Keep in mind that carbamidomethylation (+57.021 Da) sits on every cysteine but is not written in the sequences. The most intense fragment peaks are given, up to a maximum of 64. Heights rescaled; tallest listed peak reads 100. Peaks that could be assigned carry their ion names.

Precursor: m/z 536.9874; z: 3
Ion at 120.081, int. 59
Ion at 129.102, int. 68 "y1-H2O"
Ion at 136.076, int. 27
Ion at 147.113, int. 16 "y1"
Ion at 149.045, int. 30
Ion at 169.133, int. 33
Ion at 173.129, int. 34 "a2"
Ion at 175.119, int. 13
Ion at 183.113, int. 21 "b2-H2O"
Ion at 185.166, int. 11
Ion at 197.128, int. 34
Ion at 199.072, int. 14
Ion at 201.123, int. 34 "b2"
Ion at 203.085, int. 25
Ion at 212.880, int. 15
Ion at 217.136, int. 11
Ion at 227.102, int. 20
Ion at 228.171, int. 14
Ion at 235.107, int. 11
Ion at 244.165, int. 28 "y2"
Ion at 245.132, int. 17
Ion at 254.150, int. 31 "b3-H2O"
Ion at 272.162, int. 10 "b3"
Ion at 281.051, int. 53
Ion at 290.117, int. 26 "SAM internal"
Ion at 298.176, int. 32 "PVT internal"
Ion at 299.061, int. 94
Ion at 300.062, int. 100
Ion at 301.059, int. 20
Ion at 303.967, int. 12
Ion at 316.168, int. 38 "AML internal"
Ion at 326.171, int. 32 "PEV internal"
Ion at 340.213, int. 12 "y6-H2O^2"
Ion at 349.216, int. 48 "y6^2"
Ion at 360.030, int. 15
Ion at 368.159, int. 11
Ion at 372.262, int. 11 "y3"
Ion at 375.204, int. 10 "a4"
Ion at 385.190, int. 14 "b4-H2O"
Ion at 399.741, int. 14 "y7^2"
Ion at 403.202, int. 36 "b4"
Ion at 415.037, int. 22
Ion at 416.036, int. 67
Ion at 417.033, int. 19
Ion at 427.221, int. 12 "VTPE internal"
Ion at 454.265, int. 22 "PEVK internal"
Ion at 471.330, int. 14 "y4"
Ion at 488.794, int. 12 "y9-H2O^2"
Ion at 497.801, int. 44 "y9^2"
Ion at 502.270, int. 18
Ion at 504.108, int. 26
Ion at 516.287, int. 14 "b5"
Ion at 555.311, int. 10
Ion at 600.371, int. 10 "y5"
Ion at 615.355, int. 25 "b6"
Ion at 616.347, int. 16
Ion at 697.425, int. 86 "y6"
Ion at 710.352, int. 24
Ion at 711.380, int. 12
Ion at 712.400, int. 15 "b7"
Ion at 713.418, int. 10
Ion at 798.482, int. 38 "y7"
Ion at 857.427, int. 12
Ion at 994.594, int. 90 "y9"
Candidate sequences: {"LSAMLVPVTPEVKPK": "99%"}
Modifications: none
Formula: C74H129N17O20S
Theoretical neutral mass: 1607.9321 Da
Explained intensity: 51%
Bond coverage: 13 of 14
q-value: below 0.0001
Residues the ladder does not order: L1-S2

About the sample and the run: The sample material stems from Homo sapiens. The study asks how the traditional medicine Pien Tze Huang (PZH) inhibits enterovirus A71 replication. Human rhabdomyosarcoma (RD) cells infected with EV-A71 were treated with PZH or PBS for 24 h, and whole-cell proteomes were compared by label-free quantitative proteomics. Proteins were proteolysed with trypsin. Setup: Q Exactive HF, HCD.